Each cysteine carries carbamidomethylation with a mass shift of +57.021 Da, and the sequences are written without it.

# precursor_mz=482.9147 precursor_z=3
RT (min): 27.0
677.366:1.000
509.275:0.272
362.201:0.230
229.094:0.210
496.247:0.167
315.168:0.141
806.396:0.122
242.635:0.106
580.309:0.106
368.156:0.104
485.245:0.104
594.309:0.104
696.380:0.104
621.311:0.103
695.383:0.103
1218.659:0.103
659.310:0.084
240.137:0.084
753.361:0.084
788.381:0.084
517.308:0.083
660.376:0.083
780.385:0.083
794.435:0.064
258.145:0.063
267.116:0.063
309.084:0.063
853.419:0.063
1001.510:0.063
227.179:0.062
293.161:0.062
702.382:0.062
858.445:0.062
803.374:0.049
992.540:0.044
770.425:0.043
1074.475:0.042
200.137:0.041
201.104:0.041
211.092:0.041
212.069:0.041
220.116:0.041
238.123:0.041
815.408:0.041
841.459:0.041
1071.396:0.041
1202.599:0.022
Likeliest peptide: NNNIGKEPAFSQK (99%)
Mods: none | Error: -2.8 ppm | Intensity explained: 50% | Bond coverage: 6 of 12 | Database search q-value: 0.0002 | Order taken from the database: N3-K6, S11-K13
What each peak is: 362.20 [y3] | 509.28 [y4] | 580.31 [y5] | 677.37 [y6] | 806.40 [y7] | 1218.66 [y11] | 229.09 [b2] | 258.15 [y2-17] | 788.38 [y7-18] | 212.07 [b2-17] | 753.36 [b7-17] | 315.17 [int(GKE)]

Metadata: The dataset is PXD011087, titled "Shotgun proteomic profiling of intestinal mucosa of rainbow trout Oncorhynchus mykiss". The sample comes from Oncorhynchus mykiss. Rainbow trout were bath-exposed to Yersinia ruckeri biotype 1 (CSF007-82) or biotype 2 (A7959-11), or mock-exposed to sterile broth, and the posterior intestinal mucosa was sampled to profile proteome changes. Pools of three fish form three biological replicates per group; these runs are the information-dependent acquisition runs at 3 days post exposure. Experimental condition: material: posterior intestinal mucosa; treatment: Yersinia ruckeri biotype 1 (CSF007-82) bath exposure; time: 3 days post exposure; extract: FASP tryptic digest. Peptides were produced with trypsin as the protease. Acquired on TripleTOF 5600.